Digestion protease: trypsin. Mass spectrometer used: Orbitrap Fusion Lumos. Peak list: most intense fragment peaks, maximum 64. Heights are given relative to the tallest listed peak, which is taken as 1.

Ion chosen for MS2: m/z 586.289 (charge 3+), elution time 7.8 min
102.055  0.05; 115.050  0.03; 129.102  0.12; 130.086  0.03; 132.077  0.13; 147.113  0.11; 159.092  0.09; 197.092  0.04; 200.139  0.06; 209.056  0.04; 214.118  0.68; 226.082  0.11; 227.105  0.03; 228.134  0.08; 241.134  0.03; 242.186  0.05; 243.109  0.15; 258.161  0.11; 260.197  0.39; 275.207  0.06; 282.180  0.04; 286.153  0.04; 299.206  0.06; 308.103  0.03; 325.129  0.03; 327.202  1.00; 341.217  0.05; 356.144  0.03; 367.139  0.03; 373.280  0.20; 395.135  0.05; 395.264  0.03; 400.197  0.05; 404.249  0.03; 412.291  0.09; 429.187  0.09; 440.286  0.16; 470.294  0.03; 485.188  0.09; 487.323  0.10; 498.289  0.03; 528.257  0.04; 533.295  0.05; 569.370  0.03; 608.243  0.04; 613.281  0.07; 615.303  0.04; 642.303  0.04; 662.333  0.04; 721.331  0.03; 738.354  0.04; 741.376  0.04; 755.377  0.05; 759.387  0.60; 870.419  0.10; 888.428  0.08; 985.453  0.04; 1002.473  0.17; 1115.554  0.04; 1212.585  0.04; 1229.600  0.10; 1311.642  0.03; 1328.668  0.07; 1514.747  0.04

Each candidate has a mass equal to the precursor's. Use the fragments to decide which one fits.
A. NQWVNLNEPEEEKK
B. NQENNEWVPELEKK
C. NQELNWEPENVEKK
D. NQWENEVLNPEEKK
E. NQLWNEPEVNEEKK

Select A (NQWVNLNEPEEEKK). b and y ions with a match: 18 for A, 5 for B, 5 for C, 8 for D and 6 for E.

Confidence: 0.99
Fragment annotation:
102.055  immonium E
129.102  y_1-H2O
130.086  y_1-NH3
147.113  y_1
159.092  immonium W
226.082  b_2-NH3
243.109  b_2
275.207  y_2
327.202  VNL internal
356.144  EPE internal
400.197  WVN internal
404.249  y_3
429.187  b_3
485.188  EPEE internal
528.257  b_4
533.295  y_4
613.281  PEEEK internal
615.303  y_10^2+
642.303  b_5
662.333  y_5
738.354  b_6-NH3
741.376  y_6-H2O
755.377  b_6
759.387  y_6
870.419  y_7-H2O
888.428  y_7
985.453  y_8-NH3
1002.473  y_8
1115.554  y_9
1212.585  y_10-NH3
1229.600  y_10
1311.642  y_11-NH3
1328.668  y_11
1514.747  y_12